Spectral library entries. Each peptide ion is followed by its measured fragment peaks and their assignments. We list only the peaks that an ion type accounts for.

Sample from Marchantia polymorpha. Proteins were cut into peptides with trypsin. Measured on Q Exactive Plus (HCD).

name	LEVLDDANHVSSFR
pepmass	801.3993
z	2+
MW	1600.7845
       m/z intensidad asignación
================================
   102.055       0.04 immonium E
   120.080       0.05 immonium F
   175.119       0.22         y1
   185.164       0.06 int(VL-CO)
   213.159       0.06    int(VL)
   215.138       0.27         a2
   229.117       0.05    int(EV)
   243.133       1.00         b2
   322.186       0.05         y2
   328.189       0.04   int(VLD)
   342.202       0.44         b3
   409.220       0.08         y3
   443.211       0.04  int(VLDD)
   455.283       0.04         b4
   459.234       0.04       y8^2
   496.250       0.35         y4
   516.745       0.11       y9^2
   570.314       0.03         b5
   574.258       0.11      y10^2
   595.319       0.19         y5
   622.290       0.06  y11-NH3^2
   630.801       0.30      y11^2
   671.322       0.04  y12-H2O^2
   671.819       0.06  y12-NH3^2
   680.335       0.43      y12^2
   732.378       0.18         y6
   735.847       0.04  y13-H2O^2
   744.849       0.08      y13^2
   792.388       0.09 parent-H2O^2
   792.892       0.17 parent-NH3^2
   846.425       0.19         y7
   917.455       0.21         y8
  1007.485       0.09         b9
  1032.483       0.23         y9
  1130.474       0.04    y10-NH3
  1147.512       0.51        y10
  1260.593       0.35        y11
  1359.662       0.16        y12
//
Confidence in the match: very high

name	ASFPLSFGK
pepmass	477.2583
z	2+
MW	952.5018
       m/z intensidad asignación
================================
   120.081       1.00 immonium F
   129.102       0.16     y1-H2O
   130.086       0.06     y1-NH3
   131.081       0.06         a2
   147.113       0.08         y1
   159.076       0.05         b2
   173.128       0.15 int(LS-CO)
   183.149       0.15 int(PL-CO)
   201.123       0.08    int(LS)
   204.134       0.08         y2
   207.113       0.05 int(SF-CO)
   211.143       0.12    int(PL)
   217.097       0.02 int(SF-H2O)
   217.133       0.02 int(FP-CO)
   235.107       0.03    int(SF)
   245.129       0.02    int(FP)
   288.135       0.05     b3-H2O
   298.175       0.03   int(PLS)
   324.689       0.18       y6^2
   351.202       0.05         y3
   398.221       0.04       y7^2
   438.233       0.10         y4
   551.316       0.06         y5
   648.370       0.38         y6
   795.433       0.04         y7
//
Confidence in the match: very high

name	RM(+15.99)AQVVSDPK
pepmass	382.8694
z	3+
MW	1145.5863
       m/z intensidad asignación
================================
   101.071       0.16 immonium Q
   112.087       0.20 immonium R-NH3
   129.102       0.31     y1-H2O
   130.086       0.08     y1-NH3
   147.113       0.24         y1
   226.154       0.15     y2-H2O
   244.165       1.00         y2
   252.122       0.10       b4^2
   304.143       0.06         b2
   341.182       0.07     y3-H2O
   347.184       0.06         a3
   375.180       0.13         b3
   439.241       0.11   b4-CH4SO
   446.223       0.16         y4
   503.238       0.33         b4
   545.292       0.22         y5
   574.312       0.09         a5
   585.277       0.06     b5-NH3
   602.307       0.25         b5
   644.364       0.09         y6
//
Confidence in the match: very high

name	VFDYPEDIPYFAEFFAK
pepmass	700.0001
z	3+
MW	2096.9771
       m/z intensidad asignación
================================
   102.055       0.08 immonium E
   120.080       0.72 immonium F
   129.101       0.08     y1-H2O
   130.085       0.04     y1-NH3
   136.075       0.24 immonium Y
   147.112       0.12         y1
   191.116       0.04 int(FA-CO)
   199.106       0.03 int(PE-CO)
   201.122       0.06     y2-NH3
   218.149       0.13         y2
   219.111       0.06    int(FA)
   219.147       0.35         a2
   227.101       0.13    int(PE)
   233.127       0.68 int(YP-CO)
   247.142       0.19         b2
   261.121       0.38    int(YP)
   263.101       0.04    int(FD)
   342.127       1.00   int(PED)
   348.154       0.12   int(FAE)
   362.168       0.51         b3
   365.215       0.16         y3
   408.189       0.09   int(PYF)
   455.211       0.17  int(PEDI)
   479.223       0.07  int(PYFA)
   495.221       0.08  int(FAEF)
   497.235       0.22         a4
   505.191       0.18  int(DYPE)
   512.283       0.25         y4
   525.231       0.12         b4
   560.275       0.53       y9^2
   608.266       0.11 int(PYFAE)
   622.281       0.04         b5
   641.326       0.17         y5
   712.360       0.37         y6
   755.336       0.12 int(PYFAEF)
   848.335       0.04     b7-H2O
   859.427       0.73         y7
   866.353       0.21         b7
   951.440       0.04         a8
   979.440       0.13         b8
  1022.491       0.42         y8
  1119.542       0.73         y9
//
Confidence in the match: very high